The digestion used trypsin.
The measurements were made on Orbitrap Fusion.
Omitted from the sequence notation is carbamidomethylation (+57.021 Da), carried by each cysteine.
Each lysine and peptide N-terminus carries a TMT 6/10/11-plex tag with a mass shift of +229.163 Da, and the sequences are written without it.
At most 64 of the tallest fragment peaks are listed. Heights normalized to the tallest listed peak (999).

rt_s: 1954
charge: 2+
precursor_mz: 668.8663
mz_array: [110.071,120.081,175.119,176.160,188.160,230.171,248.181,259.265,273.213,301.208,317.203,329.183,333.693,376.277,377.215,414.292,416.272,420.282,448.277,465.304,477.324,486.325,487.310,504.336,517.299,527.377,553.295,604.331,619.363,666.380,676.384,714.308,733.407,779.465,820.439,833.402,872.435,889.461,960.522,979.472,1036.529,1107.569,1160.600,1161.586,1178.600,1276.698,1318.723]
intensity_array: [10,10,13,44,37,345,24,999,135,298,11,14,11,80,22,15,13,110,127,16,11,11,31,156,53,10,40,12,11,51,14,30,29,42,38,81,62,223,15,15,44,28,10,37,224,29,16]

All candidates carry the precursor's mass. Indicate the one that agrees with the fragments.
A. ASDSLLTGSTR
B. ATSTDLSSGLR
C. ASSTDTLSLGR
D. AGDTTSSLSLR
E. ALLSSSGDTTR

Select E (ALLSSSGDTTR). Per candidate, the matched b and y ions number 3 for A, 3 for B, 3 for C, 3 for D and 7 for E.

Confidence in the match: 99%
Peak labels: {"175.119": "y1", "230.171": "tag ion", "273.213": "a1", "301.208": "b1", "377.215": "y3", "414.292": "b2", "527.377": "b3", "960.522": "b8", "1036.529": "y10"}